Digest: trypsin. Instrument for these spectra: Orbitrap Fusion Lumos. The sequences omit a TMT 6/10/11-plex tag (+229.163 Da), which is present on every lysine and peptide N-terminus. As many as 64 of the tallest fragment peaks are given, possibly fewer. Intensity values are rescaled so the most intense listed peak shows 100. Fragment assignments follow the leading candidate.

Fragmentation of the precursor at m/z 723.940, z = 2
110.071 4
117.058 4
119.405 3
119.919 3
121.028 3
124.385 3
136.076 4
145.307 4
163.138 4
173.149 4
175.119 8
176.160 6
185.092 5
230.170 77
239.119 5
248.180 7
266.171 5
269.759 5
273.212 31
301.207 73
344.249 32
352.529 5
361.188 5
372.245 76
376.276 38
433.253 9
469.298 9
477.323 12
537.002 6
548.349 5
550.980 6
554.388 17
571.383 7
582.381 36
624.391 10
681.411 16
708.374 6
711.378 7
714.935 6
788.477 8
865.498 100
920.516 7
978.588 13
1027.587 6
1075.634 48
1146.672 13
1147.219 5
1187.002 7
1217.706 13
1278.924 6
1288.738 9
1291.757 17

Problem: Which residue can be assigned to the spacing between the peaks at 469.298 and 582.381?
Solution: The gap equals 113.083 and corresponds to leucine or isoleucine (L/I), which has a residue mass of 113.084.

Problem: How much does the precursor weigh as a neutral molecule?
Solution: 1445.865 Da, where the mass equals 2 times (m/z − 1.00728).

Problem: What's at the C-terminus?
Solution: K, lysine.

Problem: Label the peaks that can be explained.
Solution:
ion	m/z
y_6	865.498
cleaved tag	230.170
b_2	372.245
b_1	301.207
y_8	1075.634
y_1	376.276
b_4	582.381
a_2	344.249
a_1	273.212
a_4	554.388
y_4	681.411
y_7	978.588
y_9	1146.672
y_2	477.323
y_3	624.391
b_3	469.298
y_6 2+	433.253
parent-H2O 2+	714.935
PS internal	185.092

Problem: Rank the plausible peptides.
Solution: AAPLPSGFTK
Conf.: confident
Other candidates: none close

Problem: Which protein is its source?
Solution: Uncharacterized protein (A0A8C0MF00), residues 422 to 431; it is shared, with other genes numbering 1.